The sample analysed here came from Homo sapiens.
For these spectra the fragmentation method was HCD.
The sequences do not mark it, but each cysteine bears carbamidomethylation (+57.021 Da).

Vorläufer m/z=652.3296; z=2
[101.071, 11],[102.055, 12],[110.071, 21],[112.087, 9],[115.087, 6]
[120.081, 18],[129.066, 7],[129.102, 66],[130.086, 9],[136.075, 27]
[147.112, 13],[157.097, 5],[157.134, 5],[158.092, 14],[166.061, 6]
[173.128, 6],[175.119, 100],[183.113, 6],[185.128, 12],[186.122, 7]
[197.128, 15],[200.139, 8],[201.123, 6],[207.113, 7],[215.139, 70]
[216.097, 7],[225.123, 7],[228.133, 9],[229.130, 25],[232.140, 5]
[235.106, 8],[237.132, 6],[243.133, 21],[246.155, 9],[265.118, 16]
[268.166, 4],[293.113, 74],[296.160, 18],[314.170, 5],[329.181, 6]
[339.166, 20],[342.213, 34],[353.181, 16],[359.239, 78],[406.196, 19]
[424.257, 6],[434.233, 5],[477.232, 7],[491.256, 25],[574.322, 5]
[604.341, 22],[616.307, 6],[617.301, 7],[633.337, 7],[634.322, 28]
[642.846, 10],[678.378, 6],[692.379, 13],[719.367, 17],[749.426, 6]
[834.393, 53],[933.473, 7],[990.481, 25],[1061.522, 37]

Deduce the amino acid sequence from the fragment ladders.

The 2+ precursor ion, m/z 652.3296, has neutral mass 1302.645 Da.

With water plus a proton (19.018) as the starting point, the y ladder from the C-terminus reads:
y1 175.119: +156.101 = R
y2 232.140: +57.021 = G
y4 434.233: +202.093 = maybe A + M, or T + T; order not shown
y5 491.256: +57.023 = G
y6 604.341: +113.085 = L/I
y7 719.367: +115.026 = D
y8 834.393: +115.026 = D
y9 933.473: +99.080 = V
y10 990.481: +57.008 = G
y11 1061.522: +71.041 = A
From the last y ion to the whole peptide (MH+): 242.13 = maybe E + L/I, or K + N; order not shown

The b series goes from the N-terminus, and its starting value is a proton (1.007):
b2 243.133: +242.126 = maybe E + L/I, or K + N; order not shown
b3 314.170: +71.037 = A

From these steps alone: [242.126]AGVDDLG[202.093]GR. L stands for leucine or isoleucine, which have the same mass.

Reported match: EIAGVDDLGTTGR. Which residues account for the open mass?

EI weighs 242.127, for the gap of 242.126.
TT weighs 202.095, for the gap of 202.093.
The whole peptide comes to 1302.642 Da, against 1302.645 measured.

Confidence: almost certain
Marked peaks:
m/z 175.119: y1
m/z 215.139: a2
m/z 129.102: GV-28 internal
m/z 834.393: y8
m/z 1061.522: y11
m/z 990.481: y10
m/z 491.256: y5
m/z 604.341: y6
m/z 243.133: b2
m/z 296.160: b3-18
m/z 719.367: y7
m/z 353.181: b4-18
m/z 158.092: y1-17
m/z 185.128: IA internal
m/z 102.055: a1
m/z 101.071: AG-28 internal
m/z 112.087: imm. R-17
m/z 228.133: AGV internal
m/z 129.066: AG internal
m/z 933.473: y9
m/z 225.123: b2-18
m/z 314.170: b3
m/z 434.233: y4
m/z 157.097: GV internal
m/z 232.140: y2
m/z 157.134: IA-28 internal